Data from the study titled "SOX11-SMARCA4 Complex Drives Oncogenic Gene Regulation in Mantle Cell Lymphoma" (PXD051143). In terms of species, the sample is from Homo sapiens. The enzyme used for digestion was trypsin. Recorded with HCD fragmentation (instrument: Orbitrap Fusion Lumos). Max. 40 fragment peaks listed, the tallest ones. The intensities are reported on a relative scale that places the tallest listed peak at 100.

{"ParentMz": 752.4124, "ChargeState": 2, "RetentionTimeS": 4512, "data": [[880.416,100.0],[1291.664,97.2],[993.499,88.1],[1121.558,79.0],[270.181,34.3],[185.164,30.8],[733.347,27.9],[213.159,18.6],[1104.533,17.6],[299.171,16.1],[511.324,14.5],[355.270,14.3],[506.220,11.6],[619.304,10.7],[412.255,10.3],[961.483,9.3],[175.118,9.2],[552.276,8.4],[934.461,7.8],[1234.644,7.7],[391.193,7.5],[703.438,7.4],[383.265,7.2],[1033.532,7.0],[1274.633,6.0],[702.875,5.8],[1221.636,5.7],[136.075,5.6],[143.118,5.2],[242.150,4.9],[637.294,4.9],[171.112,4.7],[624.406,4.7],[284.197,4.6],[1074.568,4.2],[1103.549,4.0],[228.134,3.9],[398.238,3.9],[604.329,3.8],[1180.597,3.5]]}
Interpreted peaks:
175.118	y1 +R
391.193	y3 +TD
506.220	y4 +D
619.304	y5 +I
733.347	y6 +N
880.416	y7 +F
993.499	y8 +I
1121.558	y9 +Q
1234.644	y10 +L
1291.664	y11 +G
702.875	y12^2 +I
213.159	b2 +VI
270.181	b3 +G
383.265	b4 +L
511.324	b5 +Q
624.406	b6 +I
1103.549	y9-H2O
1104.533	y9-NH3
552.276	y9-H2O^2
1274.633	y11-NH3
185.164	a2
355.270	a4
143.118	internal IG-CO
171.112	internal IG
228.134	internal NI
242.150	internal LQ
284.197	internal IGL
299.171	internal GLQ
412.255	internal IGLQ
Likeliest peptide: VIGLQIFNIDTDR, probability 0.99
Mods: none; Elemental formula: C67H110N18O21; Monoisotopic mass: 1502.8093 Da; Backbone bonds with an ion: 11 of 12; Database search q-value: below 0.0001; Protein match: Cell division cycle-associated protein 2 (CDCA2, Q69YH5); Species: Homo sapiens; Precursor neutral mass: 1502.810 Da; Order not shown by the fragments: T11-D12